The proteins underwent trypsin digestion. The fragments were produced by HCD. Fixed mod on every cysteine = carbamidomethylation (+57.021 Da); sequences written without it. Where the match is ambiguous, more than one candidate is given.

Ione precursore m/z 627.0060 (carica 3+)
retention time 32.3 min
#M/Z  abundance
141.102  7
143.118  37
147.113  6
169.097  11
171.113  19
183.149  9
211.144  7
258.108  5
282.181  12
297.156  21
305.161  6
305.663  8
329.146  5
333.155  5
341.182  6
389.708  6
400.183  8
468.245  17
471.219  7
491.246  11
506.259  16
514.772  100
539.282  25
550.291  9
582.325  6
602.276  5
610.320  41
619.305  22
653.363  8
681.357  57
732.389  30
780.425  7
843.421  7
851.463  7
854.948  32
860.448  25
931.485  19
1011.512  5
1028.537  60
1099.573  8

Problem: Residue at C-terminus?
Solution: That is lysine (K).

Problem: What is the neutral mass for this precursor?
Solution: The expression (m/z − 1.00728) × 3 evaluates to 1877.996 Da.

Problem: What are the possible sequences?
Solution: AVPLAGEAAAPAQLQNTEK (99%)

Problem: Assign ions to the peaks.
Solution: 141.102 (int(AP-CO)) | 143.118 (a2) | 147.113 (y1) | 169.097 (int(AP)) | 171.113 (b2) | 183.149 (int(PL-CO)) | 211.144 (int(PL)) | 258.108 (int(AGE)) | 282.181 (int(PLA)) | 297.156 (int(PAQ)) | 329.146 (int(AGEA)) | 468.245 (int(PLAGE)) | 491.246 (y4) | 506.259 (y9-NH3++) | 514.772 (y9++) | 539.282 (int(PLAGEA)) | 550.291 (y10++) | 602.276 (y5-NH3) | 619.305 (y5) | 732.389 (y6) | 780.425 (b9) | 843.421 (y7-NH3) | 851.463 (b10) | 854.948 (y17++) | 860.448 (y7) | 931.485 (y8) | 1011.512 (y9-NH3) | 1028.537 (y9) | 1099.573 (y10)

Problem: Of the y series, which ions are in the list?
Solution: y1, y4, y5, y6, y7, y8, y9, y10 and y17.